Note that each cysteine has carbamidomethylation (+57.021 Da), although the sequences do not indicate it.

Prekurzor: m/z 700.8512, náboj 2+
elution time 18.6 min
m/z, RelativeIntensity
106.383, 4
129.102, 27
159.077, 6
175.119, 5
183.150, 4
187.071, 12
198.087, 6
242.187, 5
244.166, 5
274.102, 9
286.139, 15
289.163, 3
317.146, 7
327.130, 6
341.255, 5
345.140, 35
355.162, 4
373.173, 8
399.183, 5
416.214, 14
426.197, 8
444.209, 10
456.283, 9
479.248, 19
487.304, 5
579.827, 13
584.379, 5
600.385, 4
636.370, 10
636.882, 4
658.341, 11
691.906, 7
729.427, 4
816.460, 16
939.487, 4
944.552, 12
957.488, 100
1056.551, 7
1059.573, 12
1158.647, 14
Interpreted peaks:
m/z 244.166: y2 +PK
m/z 658.341: y6
m/z 957.488: y9 +PTT
m/z 479.248: y9^2
m/z 1056.551: y10 +V
m/z 159.077: b2 +AS
m/z 345.140: b4 +GE
m/z 444.209: b5 +V
m/z 129.102: y1-H2O
m/z 939.487: y9-H2O
m/z 198.087: b3-H2O
m/z 327.130: b4-H2O
m/z 426.197: b5-H2O
m/z 317.146: a4
m/z 416.214: a5
m/z 187.071: internal GE
m/z 274.102: internal SGE
m/z 286.139: internal GEV
m/z 373.173: internal SGEV
Likeliest peptide: ASGEVPTTPTESPK
Chance of being right: 0.90
PTMs: none | Error: +3.4 ppm | Cleavages seen: 5 of 13 | Species: Psylliodes chrysocephalus | Measured neutral mass: 1399.688 Da | Order not shown by the fragments: A1-S2, G3-E4, P6-T8, P9-S12, P13-K14

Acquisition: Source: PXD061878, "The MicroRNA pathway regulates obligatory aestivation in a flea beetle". Species sampled: Psylliodes chrysocephalus. Sample conditions: material: whole body, adult females (pool of 4). The peptides result from digestion with trypsin. Fragmentation: HCD; instrument: Q Exactive.